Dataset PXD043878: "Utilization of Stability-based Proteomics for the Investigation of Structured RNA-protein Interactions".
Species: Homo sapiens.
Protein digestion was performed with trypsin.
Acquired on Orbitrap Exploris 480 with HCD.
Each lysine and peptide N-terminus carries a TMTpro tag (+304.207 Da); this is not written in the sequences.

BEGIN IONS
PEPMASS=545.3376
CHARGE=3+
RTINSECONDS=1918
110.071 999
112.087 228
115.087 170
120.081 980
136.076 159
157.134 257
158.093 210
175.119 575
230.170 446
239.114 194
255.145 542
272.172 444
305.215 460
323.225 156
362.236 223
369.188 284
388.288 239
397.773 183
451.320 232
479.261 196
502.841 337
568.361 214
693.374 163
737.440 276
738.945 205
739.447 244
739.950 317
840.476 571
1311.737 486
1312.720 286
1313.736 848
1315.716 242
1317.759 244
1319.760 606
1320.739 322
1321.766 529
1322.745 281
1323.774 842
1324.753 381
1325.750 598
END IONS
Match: GKPLMLNPR [0.99]
PTMs: only the fixed ones | Calculated monoisotopic mass: 1632.9995 Da | Precursor error: -5.2 ppm | Share of listed intensity explained: 28% | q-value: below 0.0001 | Source protein: NAD-dependent malic enzyme, mitochondrial (ME2, P23368) | Location: 25-33 | Order not shown by the fragments: P3-L4, L6-N7
Peak identities: 112.09 -> R-NH3 immonium; 158.09 -> y(1)-NH3; 175.12 -> y(1); 255.15 -> y(2)-NH3; 272.17 -> y(2); 305.22 -> whole tag; 362.24 -> b(1); 369.19 -> y(3)-NH3; 397.77 -> b(2)++; 502.84 -> b(4)++; 568.36 -> b(5)++; 840.48 -> y(7)